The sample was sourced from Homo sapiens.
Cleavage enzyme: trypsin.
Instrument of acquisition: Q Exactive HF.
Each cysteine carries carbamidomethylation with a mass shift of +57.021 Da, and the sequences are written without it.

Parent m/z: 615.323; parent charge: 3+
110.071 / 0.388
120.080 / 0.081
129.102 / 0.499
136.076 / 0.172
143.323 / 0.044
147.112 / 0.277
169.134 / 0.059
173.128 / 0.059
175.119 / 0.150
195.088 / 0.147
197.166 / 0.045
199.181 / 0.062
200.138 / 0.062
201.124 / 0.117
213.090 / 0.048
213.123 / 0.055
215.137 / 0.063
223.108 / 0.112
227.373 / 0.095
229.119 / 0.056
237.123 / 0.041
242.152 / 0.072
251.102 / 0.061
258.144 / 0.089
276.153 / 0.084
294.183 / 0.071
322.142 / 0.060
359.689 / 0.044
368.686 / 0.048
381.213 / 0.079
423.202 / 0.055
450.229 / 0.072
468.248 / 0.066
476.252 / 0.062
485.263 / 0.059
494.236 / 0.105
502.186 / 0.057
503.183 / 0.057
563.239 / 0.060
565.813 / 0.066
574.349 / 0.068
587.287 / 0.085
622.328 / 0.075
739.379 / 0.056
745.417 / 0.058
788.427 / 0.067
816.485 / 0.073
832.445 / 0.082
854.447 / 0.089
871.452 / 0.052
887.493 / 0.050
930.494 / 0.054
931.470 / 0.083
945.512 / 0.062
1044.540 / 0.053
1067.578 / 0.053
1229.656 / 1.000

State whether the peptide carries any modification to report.
None.

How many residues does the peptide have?
Its length is 16 residues.

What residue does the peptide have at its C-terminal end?
Lysine [K].

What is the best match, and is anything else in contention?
{"HGVEAKNYEEIAKVEK": "99%"}

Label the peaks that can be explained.
129.102: y1-H2O | 110.071: Imm-H | 147.112: y1 | 136.076: Imm-Y | 195.088: b2 | 494.236: b5 | 258.144: y2-H2O | 276.153: y2 | 622.328: b6 | 816.485: y7 | 450.229: b8(2+) | 574.349: y5 | 945.512: y8 | 423.202: b4 | 368.686: b7(2+) | 359.689: b7-H2O(2+)

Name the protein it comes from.
Transmembrane emp24 domain-containing protein 10 (TMED10, P49755), residues 128 to 143.

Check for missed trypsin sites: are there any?
Yes, 2: after K6 and K13.